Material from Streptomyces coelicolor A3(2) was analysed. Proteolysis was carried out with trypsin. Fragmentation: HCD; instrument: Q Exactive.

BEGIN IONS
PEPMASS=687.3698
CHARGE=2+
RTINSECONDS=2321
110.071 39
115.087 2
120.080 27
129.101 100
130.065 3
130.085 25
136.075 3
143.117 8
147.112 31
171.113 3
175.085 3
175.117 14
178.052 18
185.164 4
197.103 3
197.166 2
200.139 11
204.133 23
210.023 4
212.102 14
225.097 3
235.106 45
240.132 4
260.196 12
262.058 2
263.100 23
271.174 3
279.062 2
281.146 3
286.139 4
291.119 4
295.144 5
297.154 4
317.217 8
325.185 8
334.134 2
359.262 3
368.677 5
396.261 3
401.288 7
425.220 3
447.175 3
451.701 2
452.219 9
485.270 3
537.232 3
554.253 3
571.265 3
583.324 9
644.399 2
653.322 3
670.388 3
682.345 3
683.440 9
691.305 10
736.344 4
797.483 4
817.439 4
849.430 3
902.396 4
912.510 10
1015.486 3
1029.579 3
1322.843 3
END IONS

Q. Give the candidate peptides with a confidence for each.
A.
* DFAKDNPNLVIK (very strong)

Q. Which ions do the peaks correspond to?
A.
129.10	y1-H2O
235.11	a2
147.11	y1
120.08	imm F
130.09	y1-NH3
263.10	b2
260.20	y2
691.31	b6
912.51	y8
683.44	y6
325.19	internal PNL
797.48	y7
902.40	b8
1015.49	b9
359.26	y3
334.13	b3
451.70	b8(2+)

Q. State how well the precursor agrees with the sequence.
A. Theory gives m/z 687.3748; the error is then -7.3 ppm.

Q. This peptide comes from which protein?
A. Large ribosomal subunit protein uL10 (rplJ, P41103), residues 95 to 106.

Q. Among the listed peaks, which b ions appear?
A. b2, b3, b6, b8 and b9.

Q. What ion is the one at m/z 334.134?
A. The signal at m/z 334.134 is annotated b3: the first 3 residues (DFA), charge 1+.